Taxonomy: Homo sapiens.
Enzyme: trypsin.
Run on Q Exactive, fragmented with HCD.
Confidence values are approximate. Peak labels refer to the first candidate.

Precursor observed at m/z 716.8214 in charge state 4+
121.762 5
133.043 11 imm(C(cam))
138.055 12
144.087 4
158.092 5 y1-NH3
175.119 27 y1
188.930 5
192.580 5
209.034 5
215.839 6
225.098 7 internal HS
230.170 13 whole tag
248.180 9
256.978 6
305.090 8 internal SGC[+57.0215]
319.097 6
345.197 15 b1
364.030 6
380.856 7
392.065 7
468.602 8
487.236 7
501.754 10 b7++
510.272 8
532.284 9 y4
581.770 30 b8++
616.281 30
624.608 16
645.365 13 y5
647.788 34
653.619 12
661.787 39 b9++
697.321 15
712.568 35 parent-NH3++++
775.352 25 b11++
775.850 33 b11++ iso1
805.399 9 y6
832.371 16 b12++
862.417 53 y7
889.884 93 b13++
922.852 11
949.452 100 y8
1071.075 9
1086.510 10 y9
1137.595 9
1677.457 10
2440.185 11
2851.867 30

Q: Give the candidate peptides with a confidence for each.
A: [+229.1629]-DLERDSGC[+57.0215]C[+57.0215]VQNDHSGC[+57.0215]IQTQR 99%

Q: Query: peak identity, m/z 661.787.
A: The peak at m/z 661.787 comes from b9++, that is, the first 9 residues (DLERDSGCC), charge 2+.

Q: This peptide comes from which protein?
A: Inactive rhomboid protein 2 (RHBDF2, Q6PJF5), residues 492 to 513.